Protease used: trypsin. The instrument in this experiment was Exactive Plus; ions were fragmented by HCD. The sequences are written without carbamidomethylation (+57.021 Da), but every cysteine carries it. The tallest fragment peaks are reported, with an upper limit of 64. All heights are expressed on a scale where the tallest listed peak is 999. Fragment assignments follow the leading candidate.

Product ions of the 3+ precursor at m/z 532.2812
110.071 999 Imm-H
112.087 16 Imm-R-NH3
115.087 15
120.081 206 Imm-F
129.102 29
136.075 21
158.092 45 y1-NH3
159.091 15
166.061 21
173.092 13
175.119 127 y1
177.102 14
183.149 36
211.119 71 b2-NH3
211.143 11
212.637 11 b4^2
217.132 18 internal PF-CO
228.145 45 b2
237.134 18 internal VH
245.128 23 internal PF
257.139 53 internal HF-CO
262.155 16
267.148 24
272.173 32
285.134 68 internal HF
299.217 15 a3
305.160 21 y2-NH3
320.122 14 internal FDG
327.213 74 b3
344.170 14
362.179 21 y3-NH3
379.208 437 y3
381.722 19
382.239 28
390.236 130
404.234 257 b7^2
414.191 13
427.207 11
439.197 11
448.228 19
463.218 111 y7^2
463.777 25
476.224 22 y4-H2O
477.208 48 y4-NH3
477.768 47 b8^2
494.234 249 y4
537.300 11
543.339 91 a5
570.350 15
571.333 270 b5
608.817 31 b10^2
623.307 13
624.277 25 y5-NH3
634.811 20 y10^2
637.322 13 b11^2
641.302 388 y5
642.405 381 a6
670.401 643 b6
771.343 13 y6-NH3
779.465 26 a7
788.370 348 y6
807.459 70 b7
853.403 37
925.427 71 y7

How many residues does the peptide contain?
13 residues.

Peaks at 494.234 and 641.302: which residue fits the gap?
Taking the difference yields 147.068, in agreement with phenylalanine (F), residue mass 147.068.

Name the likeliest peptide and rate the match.
- ARVPFVHFFDGFR, 99%